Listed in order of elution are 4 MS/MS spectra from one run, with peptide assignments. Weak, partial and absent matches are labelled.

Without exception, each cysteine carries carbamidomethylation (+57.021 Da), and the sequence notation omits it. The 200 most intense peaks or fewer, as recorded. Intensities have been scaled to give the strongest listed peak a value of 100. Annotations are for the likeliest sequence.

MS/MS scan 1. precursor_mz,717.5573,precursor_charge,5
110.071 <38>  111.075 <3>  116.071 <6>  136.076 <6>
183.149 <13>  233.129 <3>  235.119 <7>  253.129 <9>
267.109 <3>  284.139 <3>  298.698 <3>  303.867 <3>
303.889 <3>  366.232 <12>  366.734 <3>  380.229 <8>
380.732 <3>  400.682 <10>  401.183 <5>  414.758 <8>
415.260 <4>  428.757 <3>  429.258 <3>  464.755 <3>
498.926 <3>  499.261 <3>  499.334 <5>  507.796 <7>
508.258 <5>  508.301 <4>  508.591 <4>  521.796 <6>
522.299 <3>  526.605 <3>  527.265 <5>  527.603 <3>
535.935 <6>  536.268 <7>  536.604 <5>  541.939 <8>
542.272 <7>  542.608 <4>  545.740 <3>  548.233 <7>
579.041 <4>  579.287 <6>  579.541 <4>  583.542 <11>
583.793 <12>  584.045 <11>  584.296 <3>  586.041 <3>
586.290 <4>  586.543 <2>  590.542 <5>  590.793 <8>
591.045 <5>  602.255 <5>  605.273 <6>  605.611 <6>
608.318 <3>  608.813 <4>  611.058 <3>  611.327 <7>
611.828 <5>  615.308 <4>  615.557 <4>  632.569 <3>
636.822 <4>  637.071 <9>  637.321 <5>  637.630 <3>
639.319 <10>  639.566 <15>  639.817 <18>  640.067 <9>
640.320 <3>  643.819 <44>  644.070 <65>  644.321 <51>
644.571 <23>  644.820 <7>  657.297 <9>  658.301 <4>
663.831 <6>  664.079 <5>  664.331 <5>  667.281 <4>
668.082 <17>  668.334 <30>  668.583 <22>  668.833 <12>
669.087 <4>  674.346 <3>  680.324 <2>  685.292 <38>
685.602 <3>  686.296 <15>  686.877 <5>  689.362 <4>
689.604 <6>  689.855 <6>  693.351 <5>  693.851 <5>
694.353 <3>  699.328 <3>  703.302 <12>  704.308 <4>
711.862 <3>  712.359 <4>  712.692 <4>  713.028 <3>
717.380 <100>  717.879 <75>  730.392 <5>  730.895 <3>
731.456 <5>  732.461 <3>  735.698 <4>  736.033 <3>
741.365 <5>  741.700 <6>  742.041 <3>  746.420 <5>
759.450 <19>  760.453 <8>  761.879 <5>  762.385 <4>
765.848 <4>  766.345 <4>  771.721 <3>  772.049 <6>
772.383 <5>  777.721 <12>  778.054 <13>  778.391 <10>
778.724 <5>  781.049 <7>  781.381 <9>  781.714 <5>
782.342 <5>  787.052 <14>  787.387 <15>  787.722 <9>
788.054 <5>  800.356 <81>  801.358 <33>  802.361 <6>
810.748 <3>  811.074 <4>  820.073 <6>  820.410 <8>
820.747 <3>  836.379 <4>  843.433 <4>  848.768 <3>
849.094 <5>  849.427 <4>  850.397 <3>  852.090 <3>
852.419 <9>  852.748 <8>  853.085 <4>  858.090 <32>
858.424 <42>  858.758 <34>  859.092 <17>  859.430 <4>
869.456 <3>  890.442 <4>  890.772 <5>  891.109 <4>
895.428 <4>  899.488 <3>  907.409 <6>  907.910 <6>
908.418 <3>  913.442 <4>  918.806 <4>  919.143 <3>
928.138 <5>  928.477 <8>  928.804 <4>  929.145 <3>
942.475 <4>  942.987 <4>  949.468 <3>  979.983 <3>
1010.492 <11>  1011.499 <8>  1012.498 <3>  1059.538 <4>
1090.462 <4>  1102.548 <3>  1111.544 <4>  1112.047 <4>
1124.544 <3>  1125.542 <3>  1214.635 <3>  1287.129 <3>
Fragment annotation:
m/z 116.071: y1 +P
m/z 253.129: y2 +H
m/z 602.255: y5 +GYE
m/z 703.302: y6 +T
m/z 800.356: y7 +P
m/z 400.682: y7^2
m/z 913.442: y8 +L
m/z 1010.492: y9 +P
m/z 1124.544: y10 +N
m/z 979.983: y17^2
m/z 499.334: b4
m/z 298.698: b5^2 +P
m/z 759.450: b6 +Y
m/z 380.229: b6^2
m/z 428.757: b7^2 +P
m/z 521.796: b8^2 +W
m/z 1214.635: b10 +GD
m/z 693.351: b12^2 +GN
m/z 761.879: b13^2 +H
m/z 508.258: b13^3
m/z 541.939: b14^3 +T
m/z 942.475: b16^2 +LF
m/z 674.346: b17^3 +H
m/z 712.359: b18^3 +N
m/z 1111.544: b19^2 +S
m/z 741.365: b19^3
m/z 787.052: b20^3 +H
m/z 820.073: b21^3 +V
m/z 858.090: b22^3 +N
m/z 890.442: b23^3 +P
m/z 928.138: b24^3 +L
m/z 235.119: y2-18
m/z 685.292: y6-18
m/z 782.342: y7-18
m/z 895.428: y8-18
m/z 1102.548: b19-18^2
m/z 731.456: a6
m/z 548.233: internal-PTGYE
m/z 110.071: H immonium
m/z 136.076: Y immonium
m/z 111.075: H immonium M+1
m/z 380.732: b6^2 M+1
m/z 401.183: y7^2 M+1
m/z 429.258: b7^2 M+1
m/z 508.591: b13^3 M+1
m/z 522.299: b8^2 M+1
m/z 542.272: b14^3 M+1
m/z 542.608: b14^3 M+2
m/z 686.296: y6-18 M+1
m/z 693.851: b12^2 M+1
m/z 694.353: b12^2 M+2
m/z 704.308: y6 M+1
m/z 712.692: b18^3 M+1
m/z 713.028: b18^3 M+2
m/z 732.461: a6 M+1
m/z 741.700: b19^3 M+1
m/z 742.041: b19^3 M+2
m/z 760.453: b6 M+1
m/z 762.385: b13^2 M+1
m/z 787.387: b20^3 M+1
m/z 787.722: b20^3 M+2
m/z 788.054: b20^3 M+3
m/z 801.358: y7 M+1
m/z 802.361: y7 M+2
m/z 820.410: b21^3 M+1
m/z 820.747: b21^3 M+2
m/z 858.424: b22^3 M+1
m/z 858.758: b22^3 M+2
m/z 859.092: b22^3 M+3
m/z 890.772: b23^3 M+1
m/z 891.109: b23^3 M+2
m/z 928.477: b24^3 M+1
m/z 928.804: b24^3 M+2
m/z 929.145: b24^3 M+3
m/z 1011.499: y9 M+1
m/z 1012.498: y9 M+2
m/z 1112.047: b19^2 M+1
m/z 1125.542: y10 M+1
Possible identities:
1) IRTKPYPWGDGNHTLFHNSHVNPLPTGYEHP with an M+2 precursor | 98%

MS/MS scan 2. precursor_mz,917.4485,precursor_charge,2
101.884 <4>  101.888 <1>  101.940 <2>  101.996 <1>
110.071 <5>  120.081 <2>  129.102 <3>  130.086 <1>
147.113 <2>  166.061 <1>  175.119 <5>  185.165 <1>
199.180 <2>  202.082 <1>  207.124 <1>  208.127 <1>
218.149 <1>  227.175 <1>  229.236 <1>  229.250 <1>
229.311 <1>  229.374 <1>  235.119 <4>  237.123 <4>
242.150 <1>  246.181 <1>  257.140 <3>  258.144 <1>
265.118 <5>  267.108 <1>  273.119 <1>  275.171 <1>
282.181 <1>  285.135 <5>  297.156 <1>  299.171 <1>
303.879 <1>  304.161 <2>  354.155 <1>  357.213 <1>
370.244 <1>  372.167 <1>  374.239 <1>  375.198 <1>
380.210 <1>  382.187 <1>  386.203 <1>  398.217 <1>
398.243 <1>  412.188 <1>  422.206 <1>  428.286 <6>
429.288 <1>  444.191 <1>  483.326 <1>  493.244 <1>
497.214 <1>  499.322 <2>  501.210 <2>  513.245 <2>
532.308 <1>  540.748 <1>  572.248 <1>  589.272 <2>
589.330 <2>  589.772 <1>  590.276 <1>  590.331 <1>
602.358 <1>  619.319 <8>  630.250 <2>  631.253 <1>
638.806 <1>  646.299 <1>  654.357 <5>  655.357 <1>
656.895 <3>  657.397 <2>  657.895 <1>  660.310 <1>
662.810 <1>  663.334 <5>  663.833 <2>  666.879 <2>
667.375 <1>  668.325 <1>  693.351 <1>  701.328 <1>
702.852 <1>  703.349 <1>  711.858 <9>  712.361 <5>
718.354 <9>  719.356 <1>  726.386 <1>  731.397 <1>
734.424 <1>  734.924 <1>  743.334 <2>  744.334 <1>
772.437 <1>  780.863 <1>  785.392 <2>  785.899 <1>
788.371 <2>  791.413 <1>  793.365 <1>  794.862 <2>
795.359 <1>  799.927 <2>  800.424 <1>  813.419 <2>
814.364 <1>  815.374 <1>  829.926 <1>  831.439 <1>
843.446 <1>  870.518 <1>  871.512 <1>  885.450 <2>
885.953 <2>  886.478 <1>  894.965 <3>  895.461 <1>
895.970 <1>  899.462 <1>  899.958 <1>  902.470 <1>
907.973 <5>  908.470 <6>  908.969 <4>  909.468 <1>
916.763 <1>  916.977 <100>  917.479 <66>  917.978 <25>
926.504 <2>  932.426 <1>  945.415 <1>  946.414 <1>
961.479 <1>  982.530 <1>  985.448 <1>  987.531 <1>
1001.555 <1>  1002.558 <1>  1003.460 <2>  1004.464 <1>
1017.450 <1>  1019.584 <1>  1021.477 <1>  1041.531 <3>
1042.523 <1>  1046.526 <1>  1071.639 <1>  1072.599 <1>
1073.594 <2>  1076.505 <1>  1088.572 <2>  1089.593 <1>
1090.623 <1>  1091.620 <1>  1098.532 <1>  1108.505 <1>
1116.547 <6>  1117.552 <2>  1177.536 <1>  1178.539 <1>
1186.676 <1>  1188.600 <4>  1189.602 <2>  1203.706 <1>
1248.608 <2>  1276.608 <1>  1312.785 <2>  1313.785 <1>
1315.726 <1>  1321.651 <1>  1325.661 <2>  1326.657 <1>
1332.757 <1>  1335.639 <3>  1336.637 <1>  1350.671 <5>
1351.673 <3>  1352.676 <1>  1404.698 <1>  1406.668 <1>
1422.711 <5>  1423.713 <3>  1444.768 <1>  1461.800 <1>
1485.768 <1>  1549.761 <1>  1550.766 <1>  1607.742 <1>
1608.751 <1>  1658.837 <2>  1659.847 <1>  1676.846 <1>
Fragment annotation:
m/z 147.113: y1 +K
m/z 275.171: y2 +Q
m/z 422.206: y3 +M(ox)
m/z 493.244: y4 +A
m/z 718.354: y6 +PQ
m/z 831.439: y7 +I
m/z 902.470: y8 +A
m/z 1046.526: y10 +GS
m/z 1321.651: y12 +FQ
m/z 1549.761: y14 +LD
m/z 285.135: b2 +HF
m/z 398.217: b3 +L
m/z 513.245: b4 +D
m/z 660.310: b5 +F
m/z 788.371: b6 +Q
m/z 932.426: b8 +GS
m/z 1003.460: b9 +A
m/z 1116.547: b10 +I
m/z 129.102: y1-18
m/z 130.086: y1-17
m/z 654.357: y6-64
m/z 701.328: y6-17
m/z 885.450: y8-17
m/z 982.530: y10-64
m/z 1485.768: y14-64
m/z 380.210: b3-18
m/z 985.448: b9-18
m/z 1098.532: b10-18
m/z 257.140: a2
m/z 273.119: internal-QGS
m/z 282.181: internal-AIP
m/z 297.156: internal-PQA
m/z 444.191: internal-PQAM(ox)
m/z 572.248: internal-PQAM(ox)Q
m/z 110.071: H immonium
m/z 120.081: F immonium
m/z 258.144: a2 M+1
m/z 655.357: y6-64 M+1
m/z 719.356: y6 M+1
m/z 1004.464: b9 M+1
m/z 1117.552: b10 M+1
m/z 1550.766: y14 M+1
Possible identities:
1) HFLDFQGSAIPQAM(ox)QK | 40%

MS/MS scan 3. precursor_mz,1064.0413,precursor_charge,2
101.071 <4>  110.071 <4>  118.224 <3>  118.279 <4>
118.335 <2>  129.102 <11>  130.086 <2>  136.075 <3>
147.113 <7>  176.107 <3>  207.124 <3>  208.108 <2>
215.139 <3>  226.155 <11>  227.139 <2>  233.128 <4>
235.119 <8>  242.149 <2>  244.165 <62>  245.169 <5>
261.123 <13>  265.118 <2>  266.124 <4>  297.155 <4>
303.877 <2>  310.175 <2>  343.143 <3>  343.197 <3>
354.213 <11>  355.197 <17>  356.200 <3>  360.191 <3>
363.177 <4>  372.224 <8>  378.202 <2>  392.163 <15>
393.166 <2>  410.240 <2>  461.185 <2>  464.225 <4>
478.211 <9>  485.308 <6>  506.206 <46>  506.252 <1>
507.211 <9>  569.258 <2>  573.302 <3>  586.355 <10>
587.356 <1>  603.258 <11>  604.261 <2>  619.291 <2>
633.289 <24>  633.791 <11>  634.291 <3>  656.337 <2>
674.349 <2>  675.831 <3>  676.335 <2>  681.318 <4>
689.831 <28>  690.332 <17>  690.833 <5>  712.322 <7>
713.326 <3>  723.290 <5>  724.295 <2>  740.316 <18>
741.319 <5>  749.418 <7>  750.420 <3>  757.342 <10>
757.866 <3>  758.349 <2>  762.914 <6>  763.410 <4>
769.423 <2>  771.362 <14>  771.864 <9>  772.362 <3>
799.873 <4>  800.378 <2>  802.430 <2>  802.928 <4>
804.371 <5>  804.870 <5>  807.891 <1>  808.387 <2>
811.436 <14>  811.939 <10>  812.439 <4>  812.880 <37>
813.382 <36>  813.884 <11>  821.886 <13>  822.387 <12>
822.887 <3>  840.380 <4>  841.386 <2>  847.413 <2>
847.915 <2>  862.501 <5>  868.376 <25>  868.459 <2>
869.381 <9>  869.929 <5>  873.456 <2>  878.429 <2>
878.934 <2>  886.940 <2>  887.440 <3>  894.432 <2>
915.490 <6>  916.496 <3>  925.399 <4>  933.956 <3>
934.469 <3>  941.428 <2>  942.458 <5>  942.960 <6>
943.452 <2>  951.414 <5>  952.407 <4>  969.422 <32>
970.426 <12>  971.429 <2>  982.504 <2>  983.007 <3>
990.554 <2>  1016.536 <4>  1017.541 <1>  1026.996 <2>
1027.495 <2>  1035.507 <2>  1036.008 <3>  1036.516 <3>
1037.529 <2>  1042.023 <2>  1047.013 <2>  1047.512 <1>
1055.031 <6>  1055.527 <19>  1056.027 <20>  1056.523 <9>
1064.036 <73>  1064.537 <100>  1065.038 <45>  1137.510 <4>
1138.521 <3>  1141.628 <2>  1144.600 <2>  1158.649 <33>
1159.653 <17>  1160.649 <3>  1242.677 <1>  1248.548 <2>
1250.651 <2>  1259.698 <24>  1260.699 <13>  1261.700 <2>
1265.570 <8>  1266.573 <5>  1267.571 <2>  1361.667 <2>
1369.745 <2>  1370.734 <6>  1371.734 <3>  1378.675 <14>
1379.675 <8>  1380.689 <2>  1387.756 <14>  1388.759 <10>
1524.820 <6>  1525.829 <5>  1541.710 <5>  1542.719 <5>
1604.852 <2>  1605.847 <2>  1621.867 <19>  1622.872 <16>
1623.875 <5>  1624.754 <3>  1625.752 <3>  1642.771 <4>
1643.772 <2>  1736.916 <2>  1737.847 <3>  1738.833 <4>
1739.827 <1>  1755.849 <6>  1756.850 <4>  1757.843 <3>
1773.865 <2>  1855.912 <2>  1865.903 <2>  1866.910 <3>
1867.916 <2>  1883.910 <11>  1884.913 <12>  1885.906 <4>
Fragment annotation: nothing assigned
Possible identities: unknown

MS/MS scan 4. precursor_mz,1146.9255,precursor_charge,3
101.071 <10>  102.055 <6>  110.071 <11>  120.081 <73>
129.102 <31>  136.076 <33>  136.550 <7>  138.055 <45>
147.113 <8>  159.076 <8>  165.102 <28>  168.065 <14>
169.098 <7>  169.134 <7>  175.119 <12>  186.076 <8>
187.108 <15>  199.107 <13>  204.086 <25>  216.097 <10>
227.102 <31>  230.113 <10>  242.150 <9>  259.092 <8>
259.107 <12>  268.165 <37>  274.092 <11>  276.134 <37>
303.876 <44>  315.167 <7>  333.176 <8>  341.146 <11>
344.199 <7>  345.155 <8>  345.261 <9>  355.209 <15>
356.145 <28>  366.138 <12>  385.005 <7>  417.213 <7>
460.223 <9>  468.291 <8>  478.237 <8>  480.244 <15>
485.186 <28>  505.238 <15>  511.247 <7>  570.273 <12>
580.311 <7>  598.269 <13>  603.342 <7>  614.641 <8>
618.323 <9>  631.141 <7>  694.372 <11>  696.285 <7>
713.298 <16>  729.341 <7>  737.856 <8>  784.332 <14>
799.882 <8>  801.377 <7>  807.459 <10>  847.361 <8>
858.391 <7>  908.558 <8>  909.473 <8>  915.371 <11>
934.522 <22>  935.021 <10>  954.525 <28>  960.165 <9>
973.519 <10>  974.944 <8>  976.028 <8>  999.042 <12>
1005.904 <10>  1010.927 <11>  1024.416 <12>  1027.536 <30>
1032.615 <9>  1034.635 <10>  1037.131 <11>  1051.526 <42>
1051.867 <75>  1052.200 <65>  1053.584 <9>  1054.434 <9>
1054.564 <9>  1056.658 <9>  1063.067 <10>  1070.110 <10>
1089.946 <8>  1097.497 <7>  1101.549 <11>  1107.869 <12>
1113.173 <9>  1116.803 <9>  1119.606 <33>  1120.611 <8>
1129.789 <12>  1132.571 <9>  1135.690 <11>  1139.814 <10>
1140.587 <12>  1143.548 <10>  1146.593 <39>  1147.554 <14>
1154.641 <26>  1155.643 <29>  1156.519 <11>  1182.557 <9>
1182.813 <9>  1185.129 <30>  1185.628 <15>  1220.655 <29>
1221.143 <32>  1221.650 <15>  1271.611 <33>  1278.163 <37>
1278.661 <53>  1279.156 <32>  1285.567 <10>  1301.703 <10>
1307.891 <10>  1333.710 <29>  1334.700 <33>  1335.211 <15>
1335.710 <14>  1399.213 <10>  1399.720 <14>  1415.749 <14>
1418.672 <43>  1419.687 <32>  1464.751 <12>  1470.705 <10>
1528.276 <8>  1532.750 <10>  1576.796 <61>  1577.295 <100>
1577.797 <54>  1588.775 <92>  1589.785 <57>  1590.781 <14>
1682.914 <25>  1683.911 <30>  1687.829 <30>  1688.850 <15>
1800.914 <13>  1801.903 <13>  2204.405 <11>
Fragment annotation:
m/z 147.113: y1 +K
m/z 333.176: y3 +GE
m/z 480.244: y4 +F
m/z 694.372: y6 +TL
m/z 807.459: y7 +L
m/z 954.525: y8 +F
m/z 1053.584: y9 +V
m/z 1154.641: y10 +T
m/z 1301.703: y11 +F
m/z 1415.749: y12 +N
m/z 1682.914: y15 +GPI
m/z 934.522: y17^2 +GK
m/z 999.042: y18^2 +E
m/z 1063.067: y19^2 +Q
m/z 1119.606: y20^2 +L
m/z 1185.129: y21^2 +M
m/z 1220.655: y22^2 +A
m/z 1278.163: y23^2 +D
m/z 1334.700: y24^2 +L
m/z 1399.213: y25^2 +E
m/z 1528.276: y27^2 +EE
m/z 1576.796: y28^2 +P
m/z 1051.526: y28^3
m/z 187.108: b2 +VS
m/z 129.102: y1-18
m/z 315.167: y3-18
m/z 1054.564: y19-17^2
m/z 169.098: b2-18
m/z 268.165: b3-18
m/z 1140.587: precursor-18^3
m/z 1146.593: precursor^3
m/z 356.145: internal-PEE
m/z 485.186: internal-PEEE
m/z 598.269: internal-PEEEL
m/z 713.298: internal-PEEELD
m/z 101.071: Q immonium
m/z 102.055: E immonium
m/z 120.081: F immonium
m/z 935.021: y17^2 M+1
m/z 1051.867: y28^3 M+1
m/z 1052.200: y28^3 M+2
m/z 1155.643: y10 M+1
m/z 1185.628: y21^2 M+1
m/z 1278.661: y23^2 M+1
m/z 1279.156: y23^2 M+2
m/z 1335.211: y24^2 M+1
m/z 1335.710: y24^2 M+2
m/z 1399.720: y25^2 M+1
m/z 1577.295: y28^2 M+1
m/z 1577.797: y28^2 M+2
m/z 1683.911: y15 M+1
Possible identities:
1) VSVPEEELDAMLQEGKGPINFTVFLTLFGEK with an M+1 precursor | 99%

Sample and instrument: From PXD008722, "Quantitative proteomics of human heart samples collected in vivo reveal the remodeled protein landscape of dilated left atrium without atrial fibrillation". Source organism: Homo sapiens. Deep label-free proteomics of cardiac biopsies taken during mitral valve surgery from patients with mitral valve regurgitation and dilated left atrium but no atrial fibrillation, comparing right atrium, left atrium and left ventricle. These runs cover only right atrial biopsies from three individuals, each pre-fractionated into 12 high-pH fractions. Sample conditions: material: right atrium biopsy; clinical group: mitral valve regurgitation; fraction: 5. Enzymatic digestion was performed using trypsin. MS instrument: Q Exactive | fragmentation: HCD.